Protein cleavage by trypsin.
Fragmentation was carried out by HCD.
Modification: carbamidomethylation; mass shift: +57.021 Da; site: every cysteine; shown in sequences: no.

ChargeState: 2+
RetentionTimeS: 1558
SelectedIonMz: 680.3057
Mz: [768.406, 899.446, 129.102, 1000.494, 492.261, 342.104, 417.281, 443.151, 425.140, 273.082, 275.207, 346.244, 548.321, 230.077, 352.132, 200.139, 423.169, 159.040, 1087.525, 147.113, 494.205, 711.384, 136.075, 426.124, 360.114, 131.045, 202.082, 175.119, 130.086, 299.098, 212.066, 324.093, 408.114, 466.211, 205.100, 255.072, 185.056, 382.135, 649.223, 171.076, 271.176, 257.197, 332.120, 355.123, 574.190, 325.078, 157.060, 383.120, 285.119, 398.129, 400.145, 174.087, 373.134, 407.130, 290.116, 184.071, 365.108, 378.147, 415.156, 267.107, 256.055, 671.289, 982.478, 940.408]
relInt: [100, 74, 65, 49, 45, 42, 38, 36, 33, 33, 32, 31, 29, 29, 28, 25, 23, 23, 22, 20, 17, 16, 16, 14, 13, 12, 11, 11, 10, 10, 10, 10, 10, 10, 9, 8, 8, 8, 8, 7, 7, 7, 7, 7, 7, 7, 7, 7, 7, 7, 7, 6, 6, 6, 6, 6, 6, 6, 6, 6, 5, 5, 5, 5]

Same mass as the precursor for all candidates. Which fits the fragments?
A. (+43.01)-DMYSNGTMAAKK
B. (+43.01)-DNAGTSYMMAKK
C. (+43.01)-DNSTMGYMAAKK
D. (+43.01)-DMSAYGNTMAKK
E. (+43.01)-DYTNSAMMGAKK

The answer is C.

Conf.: 0.99
Annotated peaks: 129.102 [y1-H2O]; 130.086 [y1-NH3]; 131.045 [a1]; 136.075 [imm. Y]; 147.113 [y1]; 159.040 [b1]; 174.087 [int(NS-CO)]; 184.071 [int(NS-H2O)]; 200.139 [int(AK)]; 202.082 [int(NS)]; 255.072 [b2-H2O]; 256.055 [b2-NH3]; 257.197 [y2-H2O]; 271.176 [int(AAK)]; 273.082 [b2]; 275.207 [y2]; 290.116 [int(TMG)]; 332.120 [a3]; 342.104 [b3-H2O]; 346.244 [y3]; 352.132 [int(MGY)]; 360.114 [b3]; 417.281 [y4]; 423.169 [int(GYMA)]; 443.151 [b4-H2O]; 548.321 [y5]; 574.190 [b5-H2O]; 649.223 [b6]; 711.384 [y6]; 768.406 [y7]; 899.446 [y8]; 982.478 [y9-H2O]; 1000.494 [y9]; 1087.525 [y10]